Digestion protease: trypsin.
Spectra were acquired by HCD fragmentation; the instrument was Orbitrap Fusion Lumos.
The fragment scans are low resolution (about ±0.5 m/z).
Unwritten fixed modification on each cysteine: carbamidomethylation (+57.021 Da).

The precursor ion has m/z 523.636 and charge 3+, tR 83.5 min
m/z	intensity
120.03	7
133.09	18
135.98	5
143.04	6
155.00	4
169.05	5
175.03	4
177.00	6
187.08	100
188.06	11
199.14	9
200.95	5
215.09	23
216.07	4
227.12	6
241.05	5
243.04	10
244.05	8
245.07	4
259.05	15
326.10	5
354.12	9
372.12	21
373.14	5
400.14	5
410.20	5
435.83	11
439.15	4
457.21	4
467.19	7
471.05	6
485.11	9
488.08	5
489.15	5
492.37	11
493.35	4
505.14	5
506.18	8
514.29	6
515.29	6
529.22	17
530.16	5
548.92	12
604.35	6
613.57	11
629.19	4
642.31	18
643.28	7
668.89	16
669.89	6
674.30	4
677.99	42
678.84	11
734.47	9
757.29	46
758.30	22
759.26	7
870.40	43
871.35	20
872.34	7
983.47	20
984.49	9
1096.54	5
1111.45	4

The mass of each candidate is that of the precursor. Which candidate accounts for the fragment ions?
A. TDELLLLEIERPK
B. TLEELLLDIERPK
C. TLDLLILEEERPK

Choice B (TLEELLLDIERPK). Matched b and y ions stand at 6 for A, 16 for B and 8 for C.

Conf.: 0.99
Identified fragments:
  187.08 a2
  215.09 b2
  227.12 y2-NH3
  326.10 b3-H2O
  400.14 y3
  435.83 y7^2+
  492.37 y8^2+
  529.22 y4
  530.16 y4 isotope
  548.92 y9^2+
  613.57 y10^2+
  642.31 y5
  643.28 y5 isotope
  668.89 y11-H2O^2+
  677.99 y11^2+
  734.47 y12^2+
  757.29 y6
  758.30 y6 isotope
  870.40 y7
  871.35 y7 isotope
  983.47 y8
  984.49 y8 isotope
  1096.54 y9